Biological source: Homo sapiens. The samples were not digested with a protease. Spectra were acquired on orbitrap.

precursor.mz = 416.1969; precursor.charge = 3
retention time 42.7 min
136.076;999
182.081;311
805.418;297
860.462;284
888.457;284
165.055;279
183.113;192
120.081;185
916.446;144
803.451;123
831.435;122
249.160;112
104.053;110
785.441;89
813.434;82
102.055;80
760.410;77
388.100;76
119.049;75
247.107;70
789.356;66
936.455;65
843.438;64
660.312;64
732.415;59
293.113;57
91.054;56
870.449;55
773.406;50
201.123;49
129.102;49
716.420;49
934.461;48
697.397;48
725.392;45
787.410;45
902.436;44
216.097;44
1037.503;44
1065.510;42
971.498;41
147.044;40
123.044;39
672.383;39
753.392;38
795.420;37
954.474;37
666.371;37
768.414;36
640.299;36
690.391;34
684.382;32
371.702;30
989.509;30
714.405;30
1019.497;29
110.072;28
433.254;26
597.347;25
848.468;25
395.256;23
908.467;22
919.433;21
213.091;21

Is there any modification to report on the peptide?
No, nothing to report.

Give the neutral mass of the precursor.
1245.569 Da, obtained as 3 × (m/z − 1.00728).

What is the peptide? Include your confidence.
* YLRKEDMEY (prob. 0.99)

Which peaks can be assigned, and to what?
182.081 (y1 +Y) | 433.254 (b3 +YLR) | 690.391 (b5 +KE) | 805.418 (b6 +D) | 936.455 (b7 +M) | 1065.510 (b8 +E) | 293.113 (y2-H2O) | 672.383 (b5-H2O) | 787.410 (b6-H2O) | 919.433 (b7-NH3) | 249.160 (a2) | 908.467 (a7) | 1037.503 (a8) | 102.055 (immonium E) | 104.053 (immonium M) | 136.076 (immonium Y)